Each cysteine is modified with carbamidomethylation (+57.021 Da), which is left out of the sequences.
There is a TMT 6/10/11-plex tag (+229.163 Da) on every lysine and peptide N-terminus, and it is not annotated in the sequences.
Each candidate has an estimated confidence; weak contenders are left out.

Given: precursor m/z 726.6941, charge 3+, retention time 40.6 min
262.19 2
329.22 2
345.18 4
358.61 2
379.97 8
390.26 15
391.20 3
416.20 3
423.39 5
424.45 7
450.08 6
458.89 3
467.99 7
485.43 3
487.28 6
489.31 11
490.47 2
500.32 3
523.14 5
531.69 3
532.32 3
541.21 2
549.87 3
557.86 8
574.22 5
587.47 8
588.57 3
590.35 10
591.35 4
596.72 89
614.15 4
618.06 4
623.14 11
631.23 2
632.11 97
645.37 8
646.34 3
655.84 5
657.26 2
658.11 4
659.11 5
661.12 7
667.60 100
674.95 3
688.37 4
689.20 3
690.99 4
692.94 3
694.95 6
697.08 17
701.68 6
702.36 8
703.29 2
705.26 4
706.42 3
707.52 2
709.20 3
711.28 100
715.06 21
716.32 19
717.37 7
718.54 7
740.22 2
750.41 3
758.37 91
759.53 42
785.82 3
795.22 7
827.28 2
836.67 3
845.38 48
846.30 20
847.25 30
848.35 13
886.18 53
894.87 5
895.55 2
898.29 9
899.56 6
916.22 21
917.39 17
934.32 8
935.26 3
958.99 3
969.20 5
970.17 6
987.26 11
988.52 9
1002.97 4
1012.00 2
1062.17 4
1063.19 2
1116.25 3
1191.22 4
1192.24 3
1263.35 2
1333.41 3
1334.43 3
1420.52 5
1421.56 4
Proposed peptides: {"EQSAAMSQEAASPATVQSR": "99%"}
PTMs: only the fixed ones
Molecular formula: C85[13C]4H149N26[15N]O34S
Calculated mass: 2177.0586 Da
Precursor error: +0.9 ppm
Explained intensity: 67%
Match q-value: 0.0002
Peak labels:
ion	m/z
y2	262.19
y3	390.26
y3 M+1	391.20
b2	487.28
y4	489.31
y4 M+1	490.47
b3	574.22
y5	590.35
y5 M+1	591.35
b9++	596.72
y12++ or b10-H2O++	623.14
b10++	632.11
b4	645.37
b4 M+1	646.34
b11++	667.60
b12++	711.28
b5	716.32
b5 M+1	717.37
y7	758.37
y8	845.38
b6	847.25
b6 M+1	848.35
b16-H2O++	886.18
y9 or b7-H2O	916.22
b7	934.32
b7 M+1	935.26
y10	987.26
b12	1420.52
b12 M+1	1421.56

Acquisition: The sample is from Homo sapiens. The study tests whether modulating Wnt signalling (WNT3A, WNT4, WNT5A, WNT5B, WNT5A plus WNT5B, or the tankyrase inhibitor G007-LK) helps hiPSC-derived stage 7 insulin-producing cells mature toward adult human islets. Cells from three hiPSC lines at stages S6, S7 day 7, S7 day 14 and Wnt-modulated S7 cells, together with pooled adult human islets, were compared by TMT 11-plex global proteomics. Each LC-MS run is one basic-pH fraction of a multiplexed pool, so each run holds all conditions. Sample details: run type: fraction series; material: hiPSC-derived pancreatic endocrine cells and adult pancreatic islets (mixed in TMT pool); extract: basic pH reversed-phase peptide fraction. Digestion of the proteins employed trypsin. Spectra were recorded on Orbitrap Fusion using CID fragmentation. Fragment tolerance: 0.5 m/z.